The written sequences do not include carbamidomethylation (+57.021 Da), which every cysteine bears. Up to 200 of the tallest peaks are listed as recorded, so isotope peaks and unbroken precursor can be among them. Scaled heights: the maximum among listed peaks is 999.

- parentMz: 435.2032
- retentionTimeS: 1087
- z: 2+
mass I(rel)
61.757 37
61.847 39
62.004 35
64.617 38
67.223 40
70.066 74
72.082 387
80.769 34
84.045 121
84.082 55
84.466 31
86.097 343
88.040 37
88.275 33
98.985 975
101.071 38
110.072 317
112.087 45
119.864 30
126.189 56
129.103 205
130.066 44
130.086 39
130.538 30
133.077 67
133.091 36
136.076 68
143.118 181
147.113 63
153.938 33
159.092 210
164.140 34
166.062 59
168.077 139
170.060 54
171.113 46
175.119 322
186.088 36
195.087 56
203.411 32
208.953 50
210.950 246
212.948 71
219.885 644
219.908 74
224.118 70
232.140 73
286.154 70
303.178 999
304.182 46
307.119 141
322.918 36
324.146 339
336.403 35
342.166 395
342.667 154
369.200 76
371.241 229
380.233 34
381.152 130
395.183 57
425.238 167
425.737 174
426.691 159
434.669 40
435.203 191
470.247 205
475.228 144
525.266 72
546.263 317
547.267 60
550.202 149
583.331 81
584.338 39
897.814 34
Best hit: WHAGDQR
Estimated probability: 99%
Modified residues: none
Theoretical neutral mass: 868.3940 Da
Mass error: -2.5 ppm
Matched intensity: 40%
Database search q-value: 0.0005
Order not shown by the fragments: G4-D5
Annotation: 175.12 = y1, 303.18 = y2, 475.23 = y4, 546.26 = y5, 342.17 = y6^2, 324.15 = b2, 395.18 = b3, 286.15 = y2-NH3, 426.69 = precursor-NH3^2, 435.20 = precursor^2, 381.15 = int(HAGD), 84.05 = imm. Q-NH3, 88.04 = imm. D, 101.07 = imm. Q, 110.07 = imm. H, 112.09 = imm. R-NH3, 159.09 = imm. W, 304.18 = y2 isotope, 342.67 = y6^2 isotope, 547.27 = y5 isotope

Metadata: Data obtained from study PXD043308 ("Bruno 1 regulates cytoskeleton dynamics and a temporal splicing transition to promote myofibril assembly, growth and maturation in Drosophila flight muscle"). Organism: Drosophila melanogaster. Sample conditions: material: flight muscle. The peptides come from proteins digested with trypsin. Spectra were acquired by HCD fragmentation; the instrument was Q Exactive HF.